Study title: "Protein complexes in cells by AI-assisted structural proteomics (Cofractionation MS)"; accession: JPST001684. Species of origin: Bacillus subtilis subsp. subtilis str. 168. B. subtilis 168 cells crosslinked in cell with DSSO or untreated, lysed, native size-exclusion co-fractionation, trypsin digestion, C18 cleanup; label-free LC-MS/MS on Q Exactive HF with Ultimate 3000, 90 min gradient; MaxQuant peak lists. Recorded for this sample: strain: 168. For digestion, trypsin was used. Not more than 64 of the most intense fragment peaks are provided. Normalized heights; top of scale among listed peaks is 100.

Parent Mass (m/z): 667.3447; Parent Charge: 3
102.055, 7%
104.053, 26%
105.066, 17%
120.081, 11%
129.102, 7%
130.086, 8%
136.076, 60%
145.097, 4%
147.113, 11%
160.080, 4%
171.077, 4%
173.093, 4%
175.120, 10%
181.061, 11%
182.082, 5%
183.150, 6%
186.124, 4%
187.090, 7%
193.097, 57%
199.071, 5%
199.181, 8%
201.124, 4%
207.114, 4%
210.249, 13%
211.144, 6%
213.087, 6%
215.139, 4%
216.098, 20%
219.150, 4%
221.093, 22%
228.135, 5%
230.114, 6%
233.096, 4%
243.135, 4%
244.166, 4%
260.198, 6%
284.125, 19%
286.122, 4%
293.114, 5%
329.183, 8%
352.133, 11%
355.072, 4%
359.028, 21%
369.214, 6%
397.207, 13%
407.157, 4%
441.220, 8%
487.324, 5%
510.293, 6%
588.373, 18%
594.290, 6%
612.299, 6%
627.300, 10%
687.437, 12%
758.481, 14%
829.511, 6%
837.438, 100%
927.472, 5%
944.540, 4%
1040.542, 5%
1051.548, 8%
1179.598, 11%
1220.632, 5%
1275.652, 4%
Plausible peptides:
  SQPDALIESDDAAVTQVIK: 99%
Modifications: none
Theoretical neutral mass: 1999.0110 Da
Share of listed intensity explained: 20%
Cleavages seen: 11 of 18
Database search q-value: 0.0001
From protein: 5-oxoprolinase subunit A (pxpA, P42963)
Protein positions: 181-199
Order taken from the database: S1-Q2, P3-L6, E8-D10, Q16-V17
Annotation:
* 102.055 = Imm-E
* 129.102 = y1-H2O
* 130.086 = y1-NH3
* 147.113 = y1
* 199.071 = b2-NH3
* 216.098 = b2
* 244.166 = y4 2+
* 260.198 = y2
* 487.324 = y4
* 588.373 = y5
* 594.290 = b6-H2O
* 612.299 = b6
* 687.437 = y6
* 758.481 = y7
* 829.511 = y8
* 944.540 = y9
* 1275.652 = y12